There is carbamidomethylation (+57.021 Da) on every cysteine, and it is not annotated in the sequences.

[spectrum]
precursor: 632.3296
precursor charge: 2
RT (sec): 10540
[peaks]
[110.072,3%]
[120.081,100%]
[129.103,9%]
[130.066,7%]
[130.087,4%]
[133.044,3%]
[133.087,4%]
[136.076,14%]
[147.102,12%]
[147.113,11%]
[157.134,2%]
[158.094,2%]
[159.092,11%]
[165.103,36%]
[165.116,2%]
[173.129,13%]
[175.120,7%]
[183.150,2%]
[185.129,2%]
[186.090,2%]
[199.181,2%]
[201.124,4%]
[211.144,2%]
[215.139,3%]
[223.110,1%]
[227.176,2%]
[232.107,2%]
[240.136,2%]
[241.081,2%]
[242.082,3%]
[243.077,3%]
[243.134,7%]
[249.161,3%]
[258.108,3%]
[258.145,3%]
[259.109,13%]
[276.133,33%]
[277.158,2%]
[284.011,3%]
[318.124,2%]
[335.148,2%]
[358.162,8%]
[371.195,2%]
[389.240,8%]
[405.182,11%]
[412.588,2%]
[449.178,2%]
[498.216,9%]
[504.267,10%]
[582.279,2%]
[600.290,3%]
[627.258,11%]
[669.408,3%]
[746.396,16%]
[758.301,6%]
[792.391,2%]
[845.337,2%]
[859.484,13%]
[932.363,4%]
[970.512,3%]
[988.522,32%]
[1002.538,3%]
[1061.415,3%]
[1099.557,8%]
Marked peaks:
y1+ +K 147.113
y3+ +LE 389.240
y4+ +D 504.267
y6+ +LQ(+0.98) 746.396
y7+ +L 859.484
y8+ +E 988.522
b2+ +FQ 276.133
b3+ +E 405.182
y1-H2O+ 129.103
y1-NH3+ 130.087
y2-H2O+ 258.145
y8-H2O+ 970.512
y9-NH3+ 1099.557
b2-NH3+ 259.109
int(LL-CO) 199.181
int(EL-CO) 215.139
int(LL) 227.176
int(EL) 243.134
int(QE) 258.108
int(LQ(+0.98)D) 358.162
int(QEL) 371.195
imm F 120.081
Possible sequences:
1. FQELLQ(+0.98)DLEK | near certain
Modifications: deamidation on Q6
Precursor error: +4.1 ppm
Cleavages seen: 6 of 9
Source protein: Large ribosomal subunit protein mL64 (GADD45GIP1, Q8TAE8)
Position in protein: 175-184
Taxon: Homo sapiens
Neutral mass: 1262.645 Da
Order not shown by the fragments: F1-Q2, L5-Q6, L8-E9

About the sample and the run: Organism(s): Homo sapiens. Conditions of this sample: strain: HEK293T; material: cells; method: Q Exactive, data-dependent MS/MS. Protein cleavage by trypsin. MS/MS fragmentation: HCD.